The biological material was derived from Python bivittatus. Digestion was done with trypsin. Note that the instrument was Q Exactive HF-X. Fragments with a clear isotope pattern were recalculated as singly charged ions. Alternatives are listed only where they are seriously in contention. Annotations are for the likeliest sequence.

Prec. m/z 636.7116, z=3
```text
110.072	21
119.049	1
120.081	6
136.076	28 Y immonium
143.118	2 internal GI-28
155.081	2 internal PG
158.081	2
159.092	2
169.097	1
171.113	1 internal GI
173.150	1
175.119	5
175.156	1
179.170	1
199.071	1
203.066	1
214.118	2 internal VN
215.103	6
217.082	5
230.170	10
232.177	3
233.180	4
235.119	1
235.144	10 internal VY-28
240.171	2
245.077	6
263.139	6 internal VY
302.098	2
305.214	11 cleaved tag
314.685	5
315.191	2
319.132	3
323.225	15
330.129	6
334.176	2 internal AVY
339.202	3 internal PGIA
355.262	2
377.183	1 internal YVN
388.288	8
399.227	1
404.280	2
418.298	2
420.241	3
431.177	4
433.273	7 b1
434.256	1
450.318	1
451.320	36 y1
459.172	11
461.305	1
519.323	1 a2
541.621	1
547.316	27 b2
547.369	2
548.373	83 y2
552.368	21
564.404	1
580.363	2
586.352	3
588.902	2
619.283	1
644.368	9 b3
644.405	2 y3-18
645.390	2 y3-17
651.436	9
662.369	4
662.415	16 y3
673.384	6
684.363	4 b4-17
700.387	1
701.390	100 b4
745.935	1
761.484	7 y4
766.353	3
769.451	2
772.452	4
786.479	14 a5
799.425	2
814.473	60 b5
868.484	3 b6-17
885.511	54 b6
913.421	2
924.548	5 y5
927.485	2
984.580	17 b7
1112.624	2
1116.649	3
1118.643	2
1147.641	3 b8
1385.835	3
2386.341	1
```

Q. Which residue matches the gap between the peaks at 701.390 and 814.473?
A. They sit 113.083 apart, and that matches leucine or isoleucine (L/I) (residue mass 113.084).

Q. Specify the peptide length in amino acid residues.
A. Number of residues: 12.

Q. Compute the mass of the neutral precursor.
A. In daltons, 1907.113, from (m/z − 1.00728) × 3.

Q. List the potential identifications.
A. (tmtpro)-QNPGIAVYVNPK(tmtpro)
P(correct): 99%